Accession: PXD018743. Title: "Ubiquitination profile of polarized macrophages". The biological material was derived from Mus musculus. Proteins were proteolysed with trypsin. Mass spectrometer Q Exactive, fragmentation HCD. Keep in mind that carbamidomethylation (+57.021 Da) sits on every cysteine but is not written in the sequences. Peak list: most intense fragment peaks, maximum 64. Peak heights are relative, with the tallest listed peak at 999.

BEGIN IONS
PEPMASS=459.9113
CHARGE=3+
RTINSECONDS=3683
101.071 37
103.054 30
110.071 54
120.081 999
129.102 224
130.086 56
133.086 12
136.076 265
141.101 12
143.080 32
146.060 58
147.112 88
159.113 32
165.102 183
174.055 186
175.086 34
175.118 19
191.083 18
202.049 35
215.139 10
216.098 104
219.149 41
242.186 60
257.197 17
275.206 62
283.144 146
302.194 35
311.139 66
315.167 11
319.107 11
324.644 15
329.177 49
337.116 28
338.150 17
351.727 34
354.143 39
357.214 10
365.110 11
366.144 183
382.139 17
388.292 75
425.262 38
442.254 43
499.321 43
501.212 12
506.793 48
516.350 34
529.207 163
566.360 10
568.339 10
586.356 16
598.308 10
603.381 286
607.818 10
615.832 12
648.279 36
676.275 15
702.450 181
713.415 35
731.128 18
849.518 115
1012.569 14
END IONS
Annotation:
- 147.112: y1
- 275.206: y2
- 388.292: y3
- 516.350: y4
- 603.381: y5
- 302.194: y5^2+
- 702.450: y6
- 351.727: y6^2+
- 849.518: y7
- 425.262: y7^2+
- 506.793: y8^2+
- 615.832: y9^2+
- 366.144: b2
- 529.207: b3
- 676.275: b4
- 129.102: y1-H2O
- 130.086: y1-NH3
- 257.197: y2-H2O
- 499.321: y4-NH3
- 586.356: y5-NH3
- 338.150: a2
- 501.212: a3
- 648.279: a4
- 216.098: SQ internal
- 242.186: LK internal
- 283.144: YF-CO internal
- 311.139: YF internal
- 315.167: VSQ internal
- 354.143: W[Dioxidation]Y-CO internal
- 382.139: W[Dioxidation]Y internal
- 101.071: imm. Q
- 120.081: imm. F
- 136.076: imm. Y
Putative peptide: FW[Dioxidation]YFVSQLKK - 0.90
Mods: dioxidation on W2
Chemical formula: C69H96N14O16
Cleavages seen: 9 of 9
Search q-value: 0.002
Protein match: Large ribosomal subunit protein eL20 (Rpl18a, P62717)
Position in protein: 44-53
Precursor neutral mass: 1376.712 Da
Order not shown by the fragments: none